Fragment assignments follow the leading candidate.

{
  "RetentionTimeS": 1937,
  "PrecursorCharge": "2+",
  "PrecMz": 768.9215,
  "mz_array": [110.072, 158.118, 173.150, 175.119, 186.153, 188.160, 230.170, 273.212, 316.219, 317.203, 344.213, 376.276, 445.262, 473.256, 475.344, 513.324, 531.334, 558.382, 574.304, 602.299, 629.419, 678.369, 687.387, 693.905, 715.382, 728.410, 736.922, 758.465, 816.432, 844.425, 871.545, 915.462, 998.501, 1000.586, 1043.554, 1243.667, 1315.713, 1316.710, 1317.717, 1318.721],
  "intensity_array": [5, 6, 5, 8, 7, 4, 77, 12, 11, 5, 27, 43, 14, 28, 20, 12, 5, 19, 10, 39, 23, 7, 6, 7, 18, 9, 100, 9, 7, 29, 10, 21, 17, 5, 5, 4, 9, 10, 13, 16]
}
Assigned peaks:
- y1, 376.276
- y2, 475.344
- b1, 344.213
- b2, 473.256
- b3, 602.299
- b4, 715.382
- b5, 844.425
- b6, 915.462
- y3-CH4SO, 558.382
- y4-CH4SO, 629.419
- y5-CH4SO, 758.465
- y6-CH4SO, 871.545
- y7-CH4SO, 1000.586
- b7-CH4SO, 998.501
- a1, 316.219
- a2, 445.262
- a3, 574.304
- a4, 687.387
- a5, 816.432
- precursor-CH4SO(2+), 736.922
- whole tag, 230.170
Rank 1: [+229.1629]-NEELEAM[+15.9949]VK[+229.1629] - 0.99
Modified residues: a TMT 6/10/11-plex tag on the N-terminus, oxidation on M7 and a TMT 6/10/11-plex tag on K9
Theoretical neutral mass: 1535.8271 Da
Precursor mass error: +0.9 ppm
Bond coverage: 8 of 8
Protein: Myosin regulatory light chain 10 (Myl10, Q62082)
Location: 99-107
Measured neutral mass: 1535.828 Da
Residues the ladder does not order: none

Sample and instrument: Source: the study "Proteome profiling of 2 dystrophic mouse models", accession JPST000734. Organism: Mus musculus. Muscle cryosections lysed in SDS, filter-aided digestion with trypsin, TMT10plex labelling, IPG-IEF pH 3.7-4.9 peptide fractionation; nanoLC C18 with DMSO/formic acid gradient, Q Exactive data-dependent top-5 HCD. Experimental condition: strain: C57BL/6 background; material: tibialis anterior muscle; health: mixed: healthy and Duchenne muscular dystrophy models; time: 80 weeks of age; multiplexed genotypes: wild type, mdx, mdx52 (3 mice each); fraction: IEF fraction 33. Digestion protease: trypsin. MS2 spectra: HCD, acquired on Q Exactive.